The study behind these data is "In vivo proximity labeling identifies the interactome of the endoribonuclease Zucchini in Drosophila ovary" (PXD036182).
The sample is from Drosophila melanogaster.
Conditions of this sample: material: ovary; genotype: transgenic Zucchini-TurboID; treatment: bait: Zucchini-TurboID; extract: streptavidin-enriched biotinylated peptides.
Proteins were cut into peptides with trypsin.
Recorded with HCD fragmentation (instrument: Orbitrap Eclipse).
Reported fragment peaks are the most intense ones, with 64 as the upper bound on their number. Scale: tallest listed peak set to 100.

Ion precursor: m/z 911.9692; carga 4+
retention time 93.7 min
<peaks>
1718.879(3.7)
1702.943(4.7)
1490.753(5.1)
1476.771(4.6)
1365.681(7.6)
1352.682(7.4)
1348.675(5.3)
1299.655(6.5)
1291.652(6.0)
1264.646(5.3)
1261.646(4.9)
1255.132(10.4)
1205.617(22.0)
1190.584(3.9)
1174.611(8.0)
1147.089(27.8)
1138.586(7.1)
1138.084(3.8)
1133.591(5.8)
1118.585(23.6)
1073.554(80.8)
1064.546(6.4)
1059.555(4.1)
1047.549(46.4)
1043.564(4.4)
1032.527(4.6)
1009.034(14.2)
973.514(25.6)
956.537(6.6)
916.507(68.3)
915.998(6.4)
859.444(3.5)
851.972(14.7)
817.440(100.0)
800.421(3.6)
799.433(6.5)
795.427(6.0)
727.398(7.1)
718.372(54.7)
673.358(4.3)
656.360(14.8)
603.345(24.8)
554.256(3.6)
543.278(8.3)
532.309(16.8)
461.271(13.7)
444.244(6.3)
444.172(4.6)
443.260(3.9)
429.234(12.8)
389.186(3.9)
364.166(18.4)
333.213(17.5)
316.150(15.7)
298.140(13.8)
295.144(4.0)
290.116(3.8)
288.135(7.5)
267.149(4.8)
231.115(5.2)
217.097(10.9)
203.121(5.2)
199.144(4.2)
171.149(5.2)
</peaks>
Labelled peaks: y3 +SVK (333.213), y4 +Q (461.271), y5 +A (532.309), y6 +A (603.345), y7 +D (718.372), y8 +V (817.440), y9 +V (916.507), y10 +M (1047.549), y11 +A (1118.585), y12 +S (1205.617), y13 +F (1352.682), b3 +DSL (316.150), b4 +I (429.234), b5 +N (543.278), b6 +I (656.360), b7 +A (727.398), b9 +KT (956.537), b10 +S (1043.564), b11 +M (1174.611), b12 +S (1261.646), b13 +S (1348.675), b14 +K (1476.771), b15(2+) +I (795.427), b16 +I (1702.943), b16(2+) (851.972), b18(2+) +GA (915.998), b19(2+) +D (973.514), b20(2+) +A (1009.034), b21(2+) +E (1073.554), b22(2+) +F (1147.089), b25(2+) +FSA (1299.655), y4-18 (443.260), y4-17 (444.244), y8-18 (799.433), y8-17 (800.421), b3-18 (298.140), b21-18(2+) (1064.546), b22-18(2+) (1138.084), b24-18(2+) (1255.132), int VV-28 (171.149), int VV (199.144), int MV-28 (203.121), int MV (231.115), int FF-28 (267.149), int SAM (290.116), int FF (295.144), int SAMV (389.186), b22-18(2+) isotope (1138.586)
Interpretation: DSLINIAKTSMSSKIIGADAEFFSAMVVDAAQSVK
P(correct): 99%
PTMs: none
Calculated monoisotopic mass: 3643.8477 Da
Mass error: -0.0 ppm
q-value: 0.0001
Organism: Drosophila melanogaster
Observed mass: 3643.848 Da